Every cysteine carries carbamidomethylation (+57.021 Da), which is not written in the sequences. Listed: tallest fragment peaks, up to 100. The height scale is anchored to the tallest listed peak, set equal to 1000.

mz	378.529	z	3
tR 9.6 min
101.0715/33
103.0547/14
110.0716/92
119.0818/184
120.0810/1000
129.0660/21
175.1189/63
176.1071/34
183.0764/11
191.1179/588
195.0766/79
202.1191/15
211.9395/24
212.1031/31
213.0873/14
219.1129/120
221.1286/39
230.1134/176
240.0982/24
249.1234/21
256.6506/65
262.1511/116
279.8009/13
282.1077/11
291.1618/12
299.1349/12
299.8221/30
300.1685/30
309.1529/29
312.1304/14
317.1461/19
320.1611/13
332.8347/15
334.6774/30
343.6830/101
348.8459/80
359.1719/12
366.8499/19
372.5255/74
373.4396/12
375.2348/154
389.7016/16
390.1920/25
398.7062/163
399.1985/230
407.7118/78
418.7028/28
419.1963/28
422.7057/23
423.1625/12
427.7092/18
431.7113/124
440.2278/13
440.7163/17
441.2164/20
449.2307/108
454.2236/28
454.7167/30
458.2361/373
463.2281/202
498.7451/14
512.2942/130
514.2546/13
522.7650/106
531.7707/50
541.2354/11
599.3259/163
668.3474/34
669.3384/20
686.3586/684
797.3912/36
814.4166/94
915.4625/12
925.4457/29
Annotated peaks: 175.1189 [y1] | 262.1511 [y2] | 375.2348 [y3] | 512.2942 [y4] | 256.6506 [y4++] | 599.3259 [y5] | 300.1685 [y5++] | 686.3586 [y6] | 343.6830 [y6++] | 814.4166 [y7] | 407.7118 [y7++] | 915.4625 [y8] | 458.2361 [y8++] | 531.7707 [y9++] | 219.1129 [b2] | 320.1611 [b3] | 291.1618 [y5-H2O++] | 668.3474 [y6-H2O] | 669.3384 [y6-NH3] | 334.6774 [y6-H2O++] | 797.3912 [y7-NH3] | 398.7062 [y7-H2O++] | 399.1985 [y7-NH3++] | 449.2307 [y8-H2O++] | 522.7650 [y9-H2O++] | 427.7092 [b8-H2O++] | 191.1179 [a2] | 372.5255 [prec-H2O+++] | 202.1191 [internal TQ-CO] | 212.1031 [internal TQ-H2O] | 221.1286 [internal FT-CO] | 230.1134 [internal TQ] | 249.1234 [internal FT] | 299.1349 [internal TQS-H2O] | 312.1304 [internal SSH] | 317.1461 [internal TQS] | 101.0715 [Q immonium] | 110.0716 [H immonium] | 120.0810 [F immonium]
Best candidate: AFTQSSHLSR (0.99)
Molecular formula: C48H76N16O16 | Share of listed intensity explained: 80% | From protein: Zinc finger protein 420 (ZNF420, Q8TAQ5) | Protein's organism: Homo sapiens

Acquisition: The sample is from Homo sapiens. The sample was digested using trypsin. Note that fragmentation was by HCD.